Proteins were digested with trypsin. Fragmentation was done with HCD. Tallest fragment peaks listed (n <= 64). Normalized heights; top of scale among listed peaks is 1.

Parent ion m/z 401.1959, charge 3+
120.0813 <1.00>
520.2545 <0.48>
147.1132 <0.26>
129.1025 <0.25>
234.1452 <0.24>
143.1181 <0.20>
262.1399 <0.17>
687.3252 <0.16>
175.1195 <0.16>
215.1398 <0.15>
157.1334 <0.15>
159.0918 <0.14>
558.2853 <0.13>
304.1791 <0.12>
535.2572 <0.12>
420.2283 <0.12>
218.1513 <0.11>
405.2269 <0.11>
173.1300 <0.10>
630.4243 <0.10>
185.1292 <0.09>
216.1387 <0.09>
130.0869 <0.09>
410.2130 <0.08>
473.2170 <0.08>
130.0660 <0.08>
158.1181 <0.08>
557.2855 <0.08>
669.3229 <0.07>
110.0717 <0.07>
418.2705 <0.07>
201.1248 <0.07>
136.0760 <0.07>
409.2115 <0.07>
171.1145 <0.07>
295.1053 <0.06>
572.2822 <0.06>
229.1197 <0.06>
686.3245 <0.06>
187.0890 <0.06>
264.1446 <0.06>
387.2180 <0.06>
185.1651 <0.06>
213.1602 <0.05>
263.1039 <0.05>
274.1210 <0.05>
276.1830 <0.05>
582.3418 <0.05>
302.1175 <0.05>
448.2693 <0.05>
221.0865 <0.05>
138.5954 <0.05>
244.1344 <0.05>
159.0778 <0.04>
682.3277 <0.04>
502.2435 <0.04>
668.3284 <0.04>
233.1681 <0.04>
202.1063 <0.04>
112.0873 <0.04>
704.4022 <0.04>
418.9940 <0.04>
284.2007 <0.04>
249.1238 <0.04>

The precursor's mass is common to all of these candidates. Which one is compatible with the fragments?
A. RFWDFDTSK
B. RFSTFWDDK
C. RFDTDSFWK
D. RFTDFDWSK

D. Compare the matched b and y ions: 3 for A, 3 for B, 4 for C and 8 for D.

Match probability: 0.99
Peak assignments: 112.0873 [imm. R-NH3] | 120.0813 [imm. F] | 129.1025 [y1-H2O] | 130.0869 [y1-NH3] | 147.1132 [y1] | 159.0918 [imm. W] | 202.1063 [y3-NH3^2] | 216.1387 [y2-H2O] | 234.1452 [y2] | 249.1238 [internal FT] | 263.1039 [internal DF] | 274.1210 [internal WS] | 276.1830 [a2] | 302.1175 [internal DW] | 304.1791 [b2] | 387.2180 [b3-H2O] | 405.2269 [b3] | 420.2283 [y3] | 502.2435 [b4-H2O] | 520.2545 [b4] | 535.2572 [y4] | 682.3277 [y5]